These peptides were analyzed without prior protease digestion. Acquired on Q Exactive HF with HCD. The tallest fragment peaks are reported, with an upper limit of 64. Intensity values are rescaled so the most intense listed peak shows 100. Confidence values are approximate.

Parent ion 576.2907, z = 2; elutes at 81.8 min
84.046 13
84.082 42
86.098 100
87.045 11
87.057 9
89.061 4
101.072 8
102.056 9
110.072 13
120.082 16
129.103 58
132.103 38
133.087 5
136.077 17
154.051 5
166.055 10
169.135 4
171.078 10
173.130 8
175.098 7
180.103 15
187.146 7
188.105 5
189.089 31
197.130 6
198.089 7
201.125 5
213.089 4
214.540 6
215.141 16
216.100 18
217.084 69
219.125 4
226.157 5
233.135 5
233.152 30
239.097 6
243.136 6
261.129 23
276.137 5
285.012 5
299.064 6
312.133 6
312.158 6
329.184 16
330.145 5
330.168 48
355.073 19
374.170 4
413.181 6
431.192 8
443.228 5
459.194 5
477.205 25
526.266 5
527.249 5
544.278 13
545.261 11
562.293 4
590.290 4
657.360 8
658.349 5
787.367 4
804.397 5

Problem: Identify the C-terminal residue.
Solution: The residue is leucine or isoleucine (L/I).

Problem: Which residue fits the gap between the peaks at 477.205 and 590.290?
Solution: The residue mass of leucine or isoleucine (L/I) is 113.084, which matches the gap of 113.085.

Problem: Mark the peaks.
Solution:
y1 132.103
y2 233.152
y6 562.293
b2 217.084
b3 330.168
b4 477.205
b5 590.290
y2-H2O 215.141
y3-H2O 329.184
y6-H2O 544.278
y6-NH3 545.261
y7-H2O 657.360
y7-NH3 658.349
y8-H2O 804.397
b3-H2O 312.158
b4-H2O 459.194
b8-H2O 787.367
a2 189.089
internal-TN-CO 188.105
internal-TN-H2O 198.089
internal-TN 216.100
internal-LM(+15.99)-CO 233.135
internal-EL 243.136
internal-LM(+15.99) 261.129
internal-GGTN 330.145
internal-GTNT 374.170
Imm-E-H2O 84.046
Imm-L/I 86.098
Imm-N 87.057
Imm-E 102.056

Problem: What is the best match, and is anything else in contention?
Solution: SELM(+15.99)LGGTNTL
Probability correct: 99%
Next best: none

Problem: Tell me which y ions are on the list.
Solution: y1, y2 and y6.